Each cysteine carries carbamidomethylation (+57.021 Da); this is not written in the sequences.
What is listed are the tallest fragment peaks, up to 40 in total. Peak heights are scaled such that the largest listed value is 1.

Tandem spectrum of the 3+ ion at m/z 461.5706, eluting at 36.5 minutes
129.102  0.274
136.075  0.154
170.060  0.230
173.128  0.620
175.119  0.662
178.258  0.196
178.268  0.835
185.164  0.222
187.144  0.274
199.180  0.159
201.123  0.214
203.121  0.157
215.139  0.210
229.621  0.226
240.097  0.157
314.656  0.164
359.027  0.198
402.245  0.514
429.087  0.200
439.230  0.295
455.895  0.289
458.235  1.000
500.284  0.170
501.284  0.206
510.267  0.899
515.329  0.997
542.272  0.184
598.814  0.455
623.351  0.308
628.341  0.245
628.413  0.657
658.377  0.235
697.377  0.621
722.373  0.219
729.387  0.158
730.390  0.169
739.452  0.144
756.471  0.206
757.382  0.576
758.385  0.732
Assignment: WLRPSGPMPADR - 0.90
Calculated mass: 1381.6925 Da; Precursor mass error: -1.8 ppm; Source protein: Neural cell adhesion molecule L1 (L1CAM, A9CB47); Neutral mass: 1381.690 Da; Stretches of unproven order: R3-G6, P7-M8, P9-D11
Explained peaks:
y1	175.12
y4++	229.62
prec-NH3+++	455.90
y4	458.24
y10++	542.27
y11++	598.81
b6	697.38
Probably mixed in: TRLEQEIATYR, 3+, precursor 460.58. Ions: y3 439.23, b4 500.28, y4 510.27, y5 623.35, b5 628.34, b6 757.38

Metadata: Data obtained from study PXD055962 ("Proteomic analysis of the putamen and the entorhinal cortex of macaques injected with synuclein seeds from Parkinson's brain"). The sample: organism: Papio (baboon). Proteolysis: trypsin. MS2 spectra: HCD, acquired on Orbitrap Fusion Lumos.